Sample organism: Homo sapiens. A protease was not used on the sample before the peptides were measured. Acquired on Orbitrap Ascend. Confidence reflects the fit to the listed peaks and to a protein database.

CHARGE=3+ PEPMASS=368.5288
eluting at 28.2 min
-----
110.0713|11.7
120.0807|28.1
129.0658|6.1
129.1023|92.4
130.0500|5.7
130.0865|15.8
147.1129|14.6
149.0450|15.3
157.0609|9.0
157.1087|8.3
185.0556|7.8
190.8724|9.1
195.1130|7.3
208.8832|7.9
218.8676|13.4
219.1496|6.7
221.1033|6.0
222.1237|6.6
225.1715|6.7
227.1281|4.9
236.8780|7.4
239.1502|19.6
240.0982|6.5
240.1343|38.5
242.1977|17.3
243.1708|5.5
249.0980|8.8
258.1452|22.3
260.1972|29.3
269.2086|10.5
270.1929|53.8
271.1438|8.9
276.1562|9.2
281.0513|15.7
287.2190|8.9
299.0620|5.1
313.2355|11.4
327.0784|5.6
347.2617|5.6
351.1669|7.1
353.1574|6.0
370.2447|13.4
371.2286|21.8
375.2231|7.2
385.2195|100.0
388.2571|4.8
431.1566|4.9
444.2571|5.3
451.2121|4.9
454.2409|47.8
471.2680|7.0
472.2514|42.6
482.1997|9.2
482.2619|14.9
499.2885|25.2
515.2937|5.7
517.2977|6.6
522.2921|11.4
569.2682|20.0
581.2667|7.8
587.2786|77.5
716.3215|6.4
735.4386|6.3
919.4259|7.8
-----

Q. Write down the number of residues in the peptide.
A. Length: 9 residues.

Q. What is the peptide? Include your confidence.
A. RLDSDEQKI (prob. 0.99)

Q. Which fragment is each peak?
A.
  260.20 y2 +KI
  388.26 y3 +Q
  517.30 y4 +E
  270.19 b2 +RL
  385.22 b3 +D
  472.25 b4 +S
  587.28 b5 +D
  716.32 b6 +E
  243.17 y2-NH3
  370.24 y3-H2O
  371.23 y3-NH3
  499.29 y4-H2O
  454.24 b4-H2O
  569.27 b5-H2O
  242.20 a2
  444.26 a4